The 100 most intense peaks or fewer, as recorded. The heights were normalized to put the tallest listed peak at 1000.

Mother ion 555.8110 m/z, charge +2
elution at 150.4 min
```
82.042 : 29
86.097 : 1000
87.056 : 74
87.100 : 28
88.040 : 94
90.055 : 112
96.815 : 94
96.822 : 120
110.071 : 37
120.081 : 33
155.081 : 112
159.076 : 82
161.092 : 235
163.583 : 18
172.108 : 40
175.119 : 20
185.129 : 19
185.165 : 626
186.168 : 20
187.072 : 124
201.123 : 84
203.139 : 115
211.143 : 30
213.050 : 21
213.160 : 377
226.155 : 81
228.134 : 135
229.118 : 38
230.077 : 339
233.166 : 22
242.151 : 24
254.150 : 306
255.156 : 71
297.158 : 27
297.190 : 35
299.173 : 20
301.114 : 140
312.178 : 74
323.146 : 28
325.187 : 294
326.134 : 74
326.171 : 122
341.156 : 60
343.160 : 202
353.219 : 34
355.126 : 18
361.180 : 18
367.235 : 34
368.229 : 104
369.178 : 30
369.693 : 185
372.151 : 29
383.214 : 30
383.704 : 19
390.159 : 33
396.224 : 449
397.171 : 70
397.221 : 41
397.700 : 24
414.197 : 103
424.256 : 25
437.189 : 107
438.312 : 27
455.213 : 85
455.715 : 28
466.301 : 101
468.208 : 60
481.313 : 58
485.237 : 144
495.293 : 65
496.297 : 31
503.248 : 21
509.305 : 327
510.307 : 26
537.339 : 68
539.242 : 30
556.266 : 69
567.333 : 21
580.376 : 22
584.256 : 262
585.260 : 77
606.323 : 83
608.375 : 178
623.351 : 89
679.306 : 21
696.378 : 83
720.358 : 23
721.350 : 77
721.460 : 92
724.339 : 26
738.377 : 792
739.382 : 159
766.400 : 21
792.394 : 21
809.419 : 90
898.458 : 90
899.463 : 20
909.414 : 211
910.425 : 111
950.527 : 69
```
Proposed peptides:
1) VLPGVAALNDAA | 99%
Monoisotopic mass: 1109.6081 Da
Precursor mass error: -0.6 ppm
Cleavages seen: 8 of 11
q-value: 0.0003
Order taken from the database: V1-L2, P3-G4, N9-D10
Peak annotations: 90.055 y1 | 161.092 y2 | 390.159 y4 | 503.248 y5 | 898.458 y10 | 213.160 b2 | 367.235 b4 | 466.301 b5 | 537.339 b6 | 608.375 b7 | 721.460 b8 | 950.527 b10 | 372.151 y4-H2O | 485.237 y5-H2O | 185.165 a2 | 228.134 int. GVA | 242.151 int. VAA | 254.150 int. PGV | 299.173 int. ALN | 301.114 int. NDA | 325.187 int. PGVA | 343.160 int. LND | 396.224 int. PGVAA | 414.197 int. ALND | 509.305 int. PGVAAL | 86.097 imm L/I | 87.056 imm N | 88.040 imm D | 87.100 imm L/I isotope | 186.168 a2 isotope | 255.156 int. PGV isotope | 510.307 int. PGVAAL isotope | 899.463 y10 isotope

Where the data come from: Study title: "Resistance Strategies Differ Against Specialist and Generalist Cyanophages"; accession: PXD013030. The sample: organism: Synechococcus; treatment: cyanophage infection. Cleaved with trypsin. Fragment spectra were generated by HCD and measured on Q Exactive.